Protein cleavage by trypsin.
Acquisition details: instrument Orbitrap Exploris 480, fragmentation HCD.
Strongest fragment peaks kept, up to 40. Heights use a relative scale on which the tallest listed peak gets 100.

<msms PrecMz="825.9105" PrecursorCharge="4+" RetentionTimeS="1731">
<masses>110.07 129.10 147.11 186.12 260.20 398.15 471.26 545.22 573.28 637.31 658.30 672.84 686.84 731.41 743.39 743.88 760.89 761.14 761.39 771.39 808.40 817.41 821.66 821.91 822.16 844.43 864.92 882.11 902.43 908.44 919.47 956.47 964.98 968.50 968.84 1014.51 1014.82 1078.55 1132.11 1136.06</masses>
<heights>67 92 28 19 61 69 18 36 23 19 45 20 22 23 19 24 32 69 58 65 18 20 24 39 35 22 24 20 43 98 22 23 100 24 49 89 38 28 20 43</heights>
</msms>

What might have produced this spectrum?
MEHFLLMKDGAVLSNAGHFDNEINKNDLK, 99%

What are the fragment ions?
y1 +K: 147.11
y2 +L: 260.20
y6: 731.41
y12++: 743.88
y15++ +NAG: 864.92
y16++ +S: 908.44
y17++ +L: 964.98
y18++ +V: 1014.51
y20++ +GA: 1078.55
y21++ +D: 1136.06
y25+++: 919.47
y26+++ +F: 968.50
y27++++ +H: 760.89
b3 +MEH: 398.15
b4 +F: 545.22
b5 +L: 658.30
b6 +L: 771.39
b7 +M: 902.43
b9++ +KD: 573.28
b11++ +GA: 637.31
b12++ +V: 686.84
b13++ +L: 743.39
y1-H2O: 129.10
y4-H2O: 471.26
y17-NH3++: 956.47
precursor-NH3++++: 821.66
immonium H: 110.07
y27++++ M+1: 761.14
y27++++ M+2: 761.39
precursor-NH3++++ M+1: 821.91
precursor-NH3++++ M+2: 822.16
y26+++ M+1: 968.84